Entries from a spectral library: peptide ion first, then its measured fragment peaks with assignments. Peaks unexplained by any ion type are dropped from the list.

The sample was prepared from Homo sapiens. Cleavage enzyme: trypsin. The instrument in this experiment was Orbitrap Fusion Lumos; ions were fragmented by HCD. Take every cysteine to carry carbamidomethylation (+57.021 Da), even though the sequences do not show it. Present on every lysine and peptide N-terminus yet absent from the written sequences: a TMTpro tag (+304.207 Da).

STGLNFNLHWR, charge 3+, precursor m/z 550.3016
110.071 (306) H immonium
120.081 (1000) F immonium
175.119 (430) y1
228.134 (53) internal-LN
234.123 (136) internal-NF-CO
249.632 (245) y3 2+
251.150 (65) internal-LH
262.119 (130) internal-NF
296.150 (57) internal-HW-CO
305.214 (114) intact tag
306.174 (74) y4 2+
324.145 (72) internal-HW
344.172 (118) y2-NH3
361.198 (657) y2
365.193 (69) internal-NLH
392.246 (221) b1
436.729 (55) y6 2+
437.230 (65) internal-LHW
475.284 (119) b2-H2O
481.230 (149) y3-NH3
493.294 (261) b2
498.257 (724) y3
522.321 (77) a3
532.305 (161) b3-H2O
611.340 (525) y4
635.405 (286) a4
663.399 (907) b4
708.356 (112) y5-NH3
725.383 (701) y5
749.447 (114) a5
777.442 (858) b5
855.425 (81) y6-NH3
872.451 (361) y6
924.509 (64) b6
969.468 (131) y7-NH3
970.470 (137) y7-NH3 13C
986.493 (333) y7
1021.526 (50) b7-NH3
1022.525 (52) b7-NH3 13C
1038.552 (107) b7
Estimated confidence: 99%

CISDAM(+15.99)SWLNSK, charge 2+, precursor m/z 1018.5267
305.214 (354) intact tag
437.250 (144) a1
451.320 (542) y1
465.245 (800) b1
538.352 (624) y2
550.334 (190) a2
578.329 (410) b2
652.395 (1000) y3
665.361 (228) b3
752.393 (154) a4
765.479 (471) y4
780.388 (963) b4
851.425 (485) b5
934.463 (241) b6-CH4SO
951.558 (391) y5
986.525 (170) p-CH4SO 2+
998.460 (199) b6
1021.494 (197) b7-CH4SO
1038.590 (310) y6
1039.593 (391) y6 13C
1085.492 (120) b7
1121.626 (115) y7-CH4SO
1192.663 (193) y8-CH4SO
1207.575 (110) b8-CH4SO
1256.661 (93) y8
1271.570 (104) b8
1272.576 (123) b8 13C
1320.657 (140) b9-CH4SO
1394.723 (101) y10-CH4SO
Estimated confidence: 99%

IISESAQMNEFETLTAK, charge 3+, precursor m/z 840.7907
120.081 (157) F immonium
200.102 (46) internal-AQ
216.097 (42) internal-NE-CO
226.081 (110) internal-NE-H2O
244.092 (146) internal-NE
249.123 (62) internal-EF-CO
277.118 (107) internal-EF
305.214 (112) intact tag
360.155 (114) internal-FET-H2O
375.133 (143) internal-MNE
378.165 (60) internal-FET
390.303 (69) a1
391.160 (70) internal-NEF
418.298 (332) b1
451.320 (1000) y1
522.357 (706) y2
531.382 (369) b2
605.394 (63) y3-H2O
618.414 (139) b3
623.405 (962) y3
729.446 (48) b4-H2O
736.489 (197) y4
747.457 (289) b4
816.479 (149) b5-H2O
834.489 (265) b5
837.536 (228) y5
887.515 (124) b6-H2O
905.526 (340) b6
966.580 (112) y6
1005.591 (73) a7
1033.585 (557) b7
1113.645 (73) y7
1164.626 (205) b8
1278.670 (77) b9
1279.673 (97) b9 13C
1407.713 (79) b10
1408.716 (100) b10 13C
Estimated confidence: 99%